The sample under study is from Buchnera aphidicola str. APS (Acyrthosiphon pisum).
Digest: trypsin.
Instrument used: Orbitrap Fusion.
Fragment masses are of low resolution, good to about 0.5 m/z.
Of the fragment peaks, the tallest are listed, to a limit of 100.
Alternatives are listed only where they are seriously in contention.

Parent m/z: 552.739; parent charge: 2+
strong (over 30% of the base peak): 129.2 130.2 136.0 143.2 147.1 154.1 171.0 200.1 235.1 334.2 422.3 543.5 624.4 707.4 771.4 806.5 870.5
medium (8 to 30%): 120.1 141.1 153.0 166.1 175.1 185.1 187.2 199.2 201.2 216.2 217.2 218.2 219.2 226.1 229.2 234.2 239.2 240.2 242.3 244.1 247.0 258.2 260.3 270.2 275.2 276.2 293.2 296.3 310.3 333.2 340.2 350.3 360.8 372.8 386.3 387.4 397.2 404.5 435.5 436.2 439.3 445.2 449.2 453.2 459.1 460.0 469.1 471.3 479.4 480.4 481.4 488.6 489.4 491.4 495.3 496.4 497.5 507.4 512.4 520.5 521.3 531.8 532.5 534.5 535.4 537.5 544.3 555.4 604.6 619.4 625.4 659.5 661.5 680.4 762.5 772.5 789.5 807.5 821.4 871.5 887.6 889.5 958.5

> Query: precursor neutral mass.
1103.463 Da. Working: subtract the proton mass 1.00728 from the m/z, then multiply by 2.

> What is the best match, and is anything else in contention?
SM[Oxidation]VM[Oxidation]SDFQK (confidence 99%)

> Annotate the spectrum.
147.1 (y1), 275.2 (y2), 422.3 (y3), 537.5 (y4), 624.4 (y5), 771.4 (y6), 386.3 (y6^2), 870.5 (y7), 235.1 (b2), 334.2 (b3), 958.5 (b8), 129.2 (y1-H2O), 543.5 (parent-H2O^2), 120.1 (immonium F), 625.4 (y5+i), 772.5 (y6+i), 871.5 (y7+i)

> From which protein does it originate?
ATP-dependent zinc metalloprotease FtsH (ftsH, P57462), residues 400 to 408.

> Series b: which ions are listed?
b2, b3 and b8.

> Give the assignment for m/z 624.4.
Peak m/z 624.4 -> y5: the last 5 residues (SDFQK), charge 1+.